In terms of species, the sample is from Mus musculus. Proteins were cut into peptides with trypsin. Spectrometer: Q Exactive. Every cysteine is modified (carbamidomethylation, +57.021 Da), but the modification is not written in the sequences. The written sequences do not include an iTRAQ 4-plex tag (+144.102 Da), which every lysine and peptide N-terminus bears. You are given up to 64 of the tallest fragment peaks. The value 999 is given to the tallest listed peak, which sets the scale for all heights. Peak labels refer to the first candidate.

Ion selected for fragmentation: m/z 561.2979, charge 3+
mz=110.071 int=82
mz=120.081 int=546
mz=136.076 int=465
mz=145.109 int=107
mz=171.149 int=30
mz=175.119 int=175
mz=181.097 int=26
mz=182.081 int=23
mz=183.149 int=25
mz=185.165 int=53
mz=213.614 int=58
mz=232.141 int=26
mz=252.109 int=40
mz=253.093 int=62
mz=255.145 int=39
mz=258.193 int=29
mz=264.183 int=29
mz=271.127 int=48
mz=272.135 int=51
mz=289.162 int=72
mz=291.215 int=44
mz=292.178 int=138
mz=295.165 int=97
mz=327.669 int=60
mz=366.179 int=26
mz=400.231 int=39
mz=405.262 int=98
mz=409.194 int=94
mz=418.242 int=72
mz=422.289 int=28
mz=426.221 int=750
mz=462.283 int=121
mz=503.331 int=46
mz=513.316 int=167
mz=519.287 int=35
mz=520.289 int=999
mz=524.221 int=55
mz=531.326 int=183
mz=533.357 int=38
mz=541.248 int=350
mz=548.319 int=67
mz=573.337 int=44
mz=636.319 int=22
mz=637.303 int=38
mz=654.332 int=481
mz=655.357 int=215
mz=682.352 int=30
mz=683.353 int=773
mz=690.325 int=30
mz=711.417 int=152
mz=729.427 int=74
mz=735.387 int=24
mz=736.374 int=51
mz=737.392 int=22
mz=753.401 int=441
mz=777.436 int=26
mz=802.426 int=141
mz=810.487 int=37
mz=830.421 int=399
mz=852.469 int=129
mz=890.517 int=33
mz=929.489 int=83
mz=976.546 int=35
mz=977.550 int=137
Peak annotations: y1 +R at 175.12, y2 +N at 289.16, y3 +H at 426.22, y3 2+ at 213.61, y4 +D at 541.25, y4 2+ at 271.13, y5 +I at 654.33, y5 2+ at 327.67, y6 +V at 753.40, y7 +V at 852.47, b1 +F at 292.18, b2 +I at 405.26, b3 +D at 520.29, b4 +Y at 683.35, b5 +F at 830.42, b6 +V at 929.49, y2-NH3 at 272.14, y3-NH3 at 409.19, y4-NH3 at 524.22, y5-H2O at 636.32, y5-NH3 at 637.30, y6-H2O at 735.39, y6-NH3 at 736.37, a1 at 264.18, a4 at 655.36, a5 at 802.43, HN internal at 252.11, DH internal at 253.09, IDH internal at 366.18, H immonium at 110.07, F immonium at 120.08, Y immonium at 136.08, cleaved tag at 145.11
First choice: FIDYFVVIDHNR (99%)
Elemental formula: C77[13C]3H116N19[15N]O20; Calculated monoisotopic mass: 1680.8746 Da; Precursor error: -1.6 ppm; Share of listed intensity explained: 80%; Protein: A disintegrin and metallopeptidase domain 34 (Adam34, A2RSG8); Residues: 208-219; Order not fixed by the main ion series: none